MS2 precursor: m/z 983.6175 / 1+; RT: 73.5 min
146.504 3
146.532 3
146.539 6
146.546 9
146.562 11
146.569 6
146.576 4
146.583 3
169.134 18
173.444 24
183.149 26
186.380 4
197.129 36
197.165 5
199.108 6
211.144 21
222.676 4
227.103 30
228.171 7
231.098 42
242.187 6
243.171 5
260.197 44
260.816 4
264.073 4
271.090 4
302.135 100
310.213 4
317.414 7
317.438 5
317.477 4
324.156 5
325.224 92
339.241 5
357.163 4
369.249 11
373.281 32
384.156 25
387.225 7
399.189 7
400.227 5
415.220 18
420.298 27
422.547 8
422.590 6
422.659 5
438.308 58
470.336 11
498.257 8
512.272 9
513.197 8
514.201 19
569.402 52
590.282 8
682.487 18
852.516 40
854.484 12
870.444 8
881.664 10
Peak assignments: 373.281: y3+ +KLI, 569.402: y5+ +PV, 682.487: y6+ +L, 231.098: b2+ +TE, 302.135: b3+ +A, 415.220: b4+ +L, 512.272: b5+ +P, 852.516: b8+ +VKL, 387.225: a4+, 310.213: internal LPV, 325.224: internal PVK, 438.308: internal LPVK
Peptide call: TEALPVKLI
Match confidence: high
PTMs: none; Chemical formula: C46H82N10O13; Explained intensity: 49%; Bond coverage: 6 of 8; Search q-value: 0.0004; Protein: Ribonucleoside-diphosphate reductase subunit M2 (RRM2, P31350); Position in protein: 305-313; Organism: Homo sapiens; Precursor neutral mass: 982.610 Da; Residues whose order the peaks leave open: T1-E2, K7-L8

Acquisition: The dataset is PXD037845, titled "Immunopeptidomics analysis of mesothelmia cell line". In terms of species, the sample is from Homo sapiens. Measurement was carried out with no protease digestion. Spectra were acquired on Orbitrap Fusion.